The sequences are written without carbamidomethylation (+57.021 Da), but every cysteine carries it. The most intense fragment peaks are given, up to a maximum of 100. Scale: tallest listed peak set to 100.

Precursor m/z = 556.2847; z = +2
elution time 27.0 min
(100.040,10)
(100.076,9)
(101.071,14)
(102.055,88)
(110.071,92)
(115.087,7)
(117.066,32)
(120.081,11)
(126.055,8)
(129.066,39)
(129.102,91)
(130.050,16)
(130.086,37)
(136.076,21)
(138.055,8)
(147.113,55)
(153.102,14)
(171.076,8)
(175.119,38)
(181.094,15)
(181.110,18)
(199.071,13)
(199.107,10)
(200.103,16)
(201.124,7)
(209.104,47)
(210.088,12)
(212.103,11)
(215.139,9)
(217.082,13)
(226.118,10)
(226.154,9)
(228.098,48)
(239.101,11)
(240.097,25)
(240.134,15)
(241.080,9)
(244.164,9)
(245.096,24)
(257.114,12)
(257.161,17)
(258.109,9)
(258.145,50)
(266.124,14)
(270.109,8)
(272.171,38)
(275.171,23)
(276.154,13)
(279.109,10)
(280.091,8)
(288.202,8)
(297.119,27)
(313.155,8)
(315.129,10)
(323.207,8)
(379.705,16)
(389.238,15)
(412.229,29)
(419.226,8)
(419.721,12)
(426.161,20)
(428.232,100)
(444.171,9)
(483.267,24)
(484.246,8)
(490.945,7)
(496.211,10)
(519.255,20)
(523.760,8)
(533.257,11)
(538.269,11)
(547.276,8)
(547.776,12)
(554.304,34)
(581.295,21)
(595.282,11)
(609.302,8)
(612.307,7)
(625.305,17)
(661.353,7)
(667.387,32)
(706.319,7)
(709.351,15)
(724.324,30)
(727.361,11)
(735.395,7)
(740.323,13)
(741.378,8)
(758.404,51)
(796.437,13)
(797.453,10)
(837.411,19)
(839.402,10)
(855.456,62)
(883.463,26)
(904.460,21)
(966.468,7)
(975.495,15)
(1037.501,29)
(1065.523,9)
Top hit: [Formyl]-VEPPKEEQK
Estimated confidence: highly likely
Close rivals: n/a
Calculated monoisotopic mass: 1110.5557 Da
Cleavages seen: 6 of 8
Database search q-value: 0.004
Protein match: Heat shock 70 kDa protein 4 (HSPA4, P34932)
Position in protein: 790-798
Organism: Homo sapiens
Measured neutral mass: 1110.555 Da
Fragment matches: 100.08 = a(1) | 101.07 = imm. Q | 102.06 = imm. E | 129.10 = y(1)-H2O | 130.09 = y(1)-NH3 | 147.11 = y(1) | 239.10 = b(2)-H2O | 257.11 = b(2) | 257.16 = y(2)-H2O | 258.15 = y(2)-NH3 | 275.17 = y(2) | 323.21 = internal PPK | 379.71 = y(6)++ | 419.23 = y(7)-H2O++ | 419.72 = y(7)-NH3++ | 428.23 = y(7)++ | 533.26 = y(4) | 547.28 = precursor-H2O++ | 547.78 = precursor-NH3++ | 581.30 = internal PPKEE | 661.35 = y(5) | 709.35 = internal PPKEEQ | 741.38 = y(6)-NH3 | 758.40 = y(6) | 855.46 = y(7)

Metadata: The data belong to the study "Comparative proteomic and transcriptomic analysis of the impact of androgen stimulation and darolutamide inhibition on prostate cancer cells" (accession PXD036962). Sample species: Homo sapiens. Sample details: strain: VCaP; material: prostate cancer cell line. Proteolysis was carried out with trypsin. Run on Q Exactive Plus, fragmented with HCD.